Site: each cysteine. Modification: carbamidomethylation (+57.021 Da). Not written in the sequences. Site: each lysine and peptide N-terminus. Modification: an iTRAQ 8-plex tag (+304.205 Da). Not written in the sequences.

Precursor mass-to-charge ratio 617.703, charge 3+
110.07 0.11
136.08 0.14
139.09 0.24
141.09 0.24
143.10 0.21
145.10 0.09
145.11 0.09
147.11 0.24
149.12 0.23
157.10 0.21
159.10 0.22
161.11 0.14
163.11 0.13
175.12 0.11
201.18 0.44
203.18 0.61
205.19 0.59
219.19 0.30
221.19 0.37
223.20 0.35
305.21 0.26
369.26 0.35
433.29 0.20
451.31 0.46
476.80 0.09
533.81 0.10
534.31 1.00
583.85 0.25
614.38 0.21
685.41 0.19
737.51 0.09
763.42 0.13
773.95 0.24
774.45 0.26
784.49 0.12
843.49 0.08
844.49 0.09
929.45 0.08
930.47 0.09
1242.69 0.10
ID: KQSDVAYK, probability 0.99
Elemental formula: C62[13C]21H139N20[15N]3O23
Peak identities: 534.31 [b4^2+]; 451.31 [y1]; 369.26 [b1^2+]; 305.21 [cleaved tag]; 583.85 [b5^2+]; 614.38 [y2]; 433.29 [b2^2+]; 685.41 [y3]; 136.08 [Y immonium]; 784.49 [y4]; 737.51 [b1]; 476.80 [b3^2+]

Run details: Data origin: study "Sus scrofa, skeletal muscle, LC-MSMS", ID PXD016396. The sample was obtained from Sus scrofa domesticus. Sample details: run type: fraction series; strain: Duroc x Landrace x Large White crossbred; material: longissimus dorsi skeletal muscle; multiplexed diets: control (1.31% lysine), lysine deficiency (0.83% lysine), lysine rescue, pooled reference; fraction: 10. The digesting enzyme was trypsin. For these measurements the instrument was Orbitrap Fusion and fragmentation was done by HCD.